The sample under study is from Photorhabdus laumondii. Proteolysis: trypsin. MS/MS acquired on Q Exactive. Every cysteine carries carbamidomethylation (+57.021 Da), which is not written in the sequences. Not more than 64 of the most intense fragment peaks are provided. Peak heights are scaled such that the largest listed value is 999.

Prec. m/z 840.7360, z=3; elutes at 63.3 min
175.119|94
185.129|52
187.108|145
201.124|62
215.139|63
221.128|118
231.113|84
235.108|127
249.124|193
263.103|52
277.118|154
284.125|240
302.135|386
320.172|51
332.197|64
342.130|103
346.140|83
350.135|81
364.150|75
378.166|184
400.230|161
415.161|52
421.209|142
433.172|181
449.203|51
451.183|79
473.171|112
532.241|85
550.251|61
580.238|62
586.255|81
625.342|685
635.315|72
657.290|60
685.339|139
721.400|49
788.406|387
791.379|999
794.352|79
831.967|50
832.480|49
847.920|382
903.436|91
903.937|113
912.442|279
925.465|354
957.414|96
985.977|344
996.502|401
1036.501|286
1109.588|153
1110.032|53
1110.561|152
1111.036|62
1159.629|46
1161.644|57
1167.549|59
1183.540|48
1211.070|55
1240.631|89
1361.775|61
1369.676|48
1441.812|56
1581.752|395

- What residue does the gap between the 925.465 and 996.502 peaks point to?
  The gap equals 71.037 and corresponds to alanine (A), which has a residue mass of 71.037.

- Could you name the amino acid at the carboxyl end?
  R, arginine.

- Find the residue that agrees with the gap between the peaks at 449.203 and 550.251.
  A residue mass of 101.048, that of threonine (T), matches the observed gap of 101.048.

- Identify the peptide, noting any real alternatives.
  #1 VSDFTFELPDEMIAHYPQPQR	99%

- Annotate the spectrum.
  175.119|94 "y_1"
185.129|52 "int IA"
187.108|145 "b_2"
201.124|62 "n/a"
215.139|63 "n/a"
221.128|118 "int FT-CO"
231.113|84 "int FT-H2O"
235.108|127 "int DF-CO"
249.124|193 "int FT"
263.103|52 "int DF"
277.118|154 "int FE"
284.125|240 "b_3-H2O"
302.135|386 "b_3"
320.172|51 "n/a"
332.197|64 "n/a"
342.130|103 "int PDE"
346.140|83 "int DFT-H2O"
350.135|81 "int SDF"
364.150|75 "int DFT"
378.166|184 "int TFE"
400.230|161 "y_3"
415.161|52 "n/a"
421.209|142 "a_4"
433.172|181 "n/a"
449.203|51 "b_4"
451.183|79 "int SDFT"
473.171|112 "int PDEM"
532.241|85 "b_5-H2O"
550.251|61 "b_5"
580.238|62 "n/a"
586.255|81 "int PDEMI"
625.342|685 "y_5"
635.315|72 "n/a"
657.290|60 "int PDEMIA"
685.339|139 "y_11²⁺"
721.400|49 "n/a"
788.406|387 "y_6"
791.379|999 "y_13²⁺"
794.352|79 "n/a"
831.967|50 "n/a"
832.480|49 "n/a"
847.920|382 "y_14²⁺"
903.436|91 "y_15-H2O²⁺"
903.937|113 "y_15-NH3²⁺"
912.442|279 "y_15²⁺"
925.465|354 "y_7"
957.414|96 "n/a"
985.977|344 "y_16²⁺"
996.502|401 "y_8"
1036.501|286 "b_9"
1109.588|153 "y_9"
1110.032|53 "y_18²⁺"
1110.561|152 "n/a"
1111.036|62 "n/a"
1159.629|46 "n/a"
1161.644|57 "n/a"
1167.549|59 "y_19²⁺"
1183.540|48 "n/a"
1211.070|55 "y_20²⁺"
1240.631|89 "y_10"
1361.775|61 "n/a"
1369.676|48 "y_11"
1441.812|56 "n/a"
1581.752|395 "y_13"